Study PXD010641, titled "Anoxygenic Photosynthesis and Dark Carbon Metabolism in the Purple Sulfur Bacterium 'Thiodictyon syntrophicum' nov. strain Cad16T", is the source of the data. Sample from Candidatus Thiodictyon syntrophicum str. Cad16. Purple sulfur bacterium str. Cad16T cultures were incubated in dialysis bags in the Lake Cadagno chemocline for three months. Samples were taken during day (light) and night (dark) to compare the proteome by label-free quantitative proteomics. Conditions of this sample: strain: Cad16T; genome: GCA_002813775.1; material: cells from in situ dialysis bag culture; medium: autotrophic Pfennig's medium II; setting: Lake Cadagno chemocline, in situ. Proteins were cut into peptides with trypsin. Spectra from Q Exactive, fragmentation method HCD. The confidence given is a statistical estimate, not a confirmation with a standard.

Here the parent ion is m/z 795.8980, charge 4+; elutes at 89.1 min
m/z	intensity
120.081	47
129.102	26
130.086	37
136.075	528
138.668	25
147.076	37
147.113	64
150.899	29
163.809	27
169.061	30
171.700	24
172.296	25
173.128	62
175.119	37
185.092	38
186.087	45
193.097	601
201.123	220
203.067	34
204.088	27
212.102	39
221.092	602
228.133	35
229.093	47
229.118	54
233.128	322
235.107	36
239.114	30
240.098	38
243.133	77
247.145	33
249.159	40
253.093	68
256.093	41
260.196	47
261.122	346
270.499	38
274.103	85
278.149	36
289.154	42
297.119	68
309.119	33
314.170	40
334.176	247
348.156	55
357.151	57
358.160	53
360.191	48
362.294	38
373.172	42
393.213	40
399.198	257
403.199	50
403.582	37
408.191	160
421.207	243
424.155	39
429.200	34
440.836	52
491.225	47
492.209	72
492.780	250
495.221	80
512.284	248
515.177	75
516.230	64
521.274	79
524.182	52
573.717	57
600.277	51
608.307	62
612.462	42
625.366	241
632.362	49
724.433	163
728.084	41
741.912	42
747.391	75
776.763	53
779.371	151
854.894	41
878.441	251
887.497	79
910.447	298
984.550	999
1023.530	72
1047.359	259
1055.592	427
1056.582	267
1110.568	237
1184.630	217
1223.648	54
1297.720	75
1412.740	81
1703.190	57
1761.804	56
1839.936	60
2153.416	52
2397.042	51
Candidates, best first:
1) GYLSPYFINNQQGQSADLEAPYVLLHDK	near certain, 99%
Modified residues: none; Formula: C145H214N36O45; Monoisotopic mass: 3179.5564 Da; Mass error: +2.0 ppm; Explained intensity: 70%; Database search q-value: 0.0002; Taxon: Candidatus Thiodictyon; Precursor neutral mass: 3179.563 Da; Order not shown by the fragments: G1-Y2, P5-Q12, G13-A16, H26-D27
Assigned peaks: 120.081 Imm-F; 129.102 y1-H2O; 130.086 y1-NH3; 136.075 Imm-Y; 147.113 y1; 173.128 internal LS-CO; 185.092 internal SP; 186.087 internal QG; 193.097 a2; 201.123 internal LS; 221.092 b2; 228.133 internal IN; 229.093 internal NN; 229.118 internal DL; 233.128 internal PY-CO; 243.133 internal LE; 253.093 internal HD; 256.093 internal SAD-H2O; 261.122 internal PY; 274.103 internal SAD; 314.170 internal LEA; 334.176 b3; 348.156 internal SPY; 357.151 internal NNQ; 358.160 internal DLE; 360.191 internal PYV; 393.213 a4; 399.198 y3; 403.199 b4-H2O; 408.191 internal PYF; 421.207 b4; 429.200 internal ADLE; 492.780 y8 2+; 495.221 internal SPYF; 512.284 y4; 521.274 internal PYFI; 625.366 y5; 724.433 y6; 878.441 y16 2+; 887.497 y7; 984.550 y8; 1055.592 y9; 1184.630 y10; 1297.720 y11; 1412.740 y12